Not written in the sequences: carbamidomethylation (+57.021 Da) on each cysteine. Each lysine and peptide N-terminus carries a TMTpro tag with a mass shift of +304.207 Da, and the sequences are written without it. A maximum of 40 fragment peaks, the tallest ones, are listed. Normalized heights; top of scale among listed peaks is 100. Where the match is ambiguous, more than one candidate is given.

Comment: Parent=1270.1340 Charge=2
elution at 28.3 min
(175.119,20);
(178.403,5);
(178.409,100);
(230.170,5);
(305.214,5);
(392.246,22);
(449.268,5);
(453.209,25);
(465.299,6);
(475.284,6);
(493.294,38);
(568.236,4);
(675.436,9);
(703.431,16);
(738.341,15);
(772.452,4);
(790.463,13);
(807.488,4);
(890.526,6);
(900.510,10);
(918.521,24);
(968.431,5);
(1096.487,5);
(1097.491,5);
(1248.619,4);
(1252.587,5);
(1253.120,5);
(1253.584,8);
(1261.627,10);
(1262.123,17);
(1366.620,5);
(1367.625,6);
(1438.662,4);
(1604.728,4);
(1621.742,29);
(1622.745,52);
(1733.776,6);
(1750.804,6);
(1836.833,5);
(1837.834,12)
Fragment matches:
175.12 → y1
453.21 → y3
568.24 → y4
738.34 → y6
968.43 → y8
1096.49 → y9
1252.59 → y11
1366.62 → y12
1621.74 → y15
1836.83 → y17
392.25 → b1
493.29 → b2
703.43 → b4
790.46 → b5
918.52 → b6
1604.73 → y15-NH3
475.28 → b2-H2O
772.45 → b5-H2O
900.51 → b6-H2O
465.30 → a2
675.44 → a4
890.53 → a6
1261.63 → precursor-NH3^2+
305.21 → whole tag
1097.49 → y9 iso1
1253.58 → y11 iso1
1262.12 → precursor-NH3^2+ iso1
1367.63 → y12 iso1
1622.75 → y15 iso1
Top candidate: STPLSQPSANGVQTEGLDYDR
Estimated confidence: very high
Theoretical neutral mass: 2538.2523 Da; Error: +0.5 ppm; From protein: Protein enabled homolog (ENAH, Q8N8S7); Neutral mass: 2538.253 Da; Residues whose order the peaks leave open: P3-L4, P7-A9, G11-V12, T14-E15, G16-L17, Y19-D20

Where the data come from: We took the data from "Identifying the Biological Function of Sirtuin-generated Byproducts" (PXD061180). Source organism: Homo sapiens. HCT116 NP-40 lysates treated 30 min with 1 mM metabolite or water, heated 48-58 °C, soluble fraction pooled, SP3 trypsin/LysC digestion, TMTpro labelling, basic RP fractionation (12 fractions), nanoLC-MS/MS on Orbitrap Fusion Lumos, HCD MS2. Sample conditions: strain: HCT116; material: cell lysate; extract: soluble fraction after 48-58 °C heat gradient; multiplexed treatments: water control, O-acetyl-ADP-ribose, ADP-ribose, nicotinamide, NAD, AMP (1 mM each). The proteins had been digested by trypsin. Instrument used: Orbitrap Fusion Lumos. Fragmentation used: HCD.